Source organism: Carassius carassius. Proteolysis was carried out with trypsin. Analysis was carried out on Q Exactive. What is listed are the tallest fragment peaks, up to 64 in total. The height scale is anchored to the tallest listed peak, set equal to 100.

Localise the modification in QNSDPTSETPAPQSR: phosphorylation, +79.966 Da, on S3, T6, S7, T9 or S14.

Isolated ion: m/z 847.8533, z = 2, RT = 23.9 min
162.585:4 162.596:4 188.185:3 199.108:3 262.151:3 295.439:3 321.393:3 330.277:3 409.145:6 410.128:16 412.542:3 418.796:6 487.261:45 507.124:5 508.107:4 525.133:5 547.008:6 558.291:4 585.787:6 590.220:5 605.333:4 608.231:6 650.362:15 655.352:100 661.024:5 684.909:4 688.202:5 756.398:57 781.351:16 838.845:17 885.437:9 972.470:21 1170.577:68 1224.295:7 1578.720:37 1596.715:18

b4 at 525.133, y11^2 at 585.787 and y11 at 1170.577 will fit S3 but will not fit T6. Compatible with y11^2 at 585.787, y9 at 972.470 and y11 at 1170.577: S3. Not compatible: S7. Modification at S3 explains y7 at 756.398, y9 at 972.470 and y11 at 1170.577; modification at T9 does not. S3 is the site: QNS(ph)DPTSETPAPQSR.

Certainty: 99%
Assigned peaks: 199.108 int. PT | 262.151 y2 | 487.261 y4 | 507.124 b4-H2O | 508.107 b4-NH3 | 525.133 b4 | 558.291 y5 | 585.787 y11^2 | 655.352 y6 | 756.398 y7 | 838.845 precursor-H2O^2 | 885.437 y8 | 972.470 y9 | 1170.577 y11